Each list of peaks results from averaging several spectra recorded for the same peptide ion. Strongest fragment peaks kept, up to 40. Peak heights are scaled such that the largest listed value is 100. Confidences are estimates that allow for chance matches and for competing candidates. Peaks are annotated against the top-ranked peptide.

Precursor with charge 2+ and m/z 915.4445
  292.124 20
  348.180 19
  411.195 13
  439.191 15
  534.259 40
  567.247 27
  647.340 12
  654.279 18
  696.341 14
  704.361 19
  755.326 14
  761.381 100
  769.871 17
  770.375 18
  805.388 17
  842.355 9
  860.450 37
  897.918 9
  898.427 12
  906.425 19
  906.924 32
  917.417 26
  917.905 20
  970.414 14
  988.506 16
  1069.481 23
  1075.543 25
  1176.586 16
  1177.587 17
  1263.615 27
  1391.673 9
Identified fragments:
348.180 → y3
534.259 → y4
647.340 → y5
704.361 → y6
761.381 → y7
860.450 → y8
988.506 → y9
1075.543 → y10
1176.586 → y11
1263.615 → y12
1391.673 → y13
696.341 → y13²⁺
769.871 → y14²⁺
805.388 → y15²⁺
292.124 → b3
439.191 → b4
567.247 → b5
654.279 → b6
755.326 → b7
842.355 → b8
970.414 → b9
1069.481 → b10
411.195 → a4
906.425 → precursor-H2O²⁺
906.924 → precursor-NH3²⁺
770.375 → y14²⁺ M+1
1177.587 → y11 M+1
Leading candidate: GYAFQSTSQVGGLWNSK
Reliability: firm
Alternative assignments: -
Formula: C82H120N22O26
Theoretical neutral mass: 1828.8744 Da
Bond coverage: 13 of 16

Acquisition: The sample comes from Zea mays. Peptide fragmentation: CID.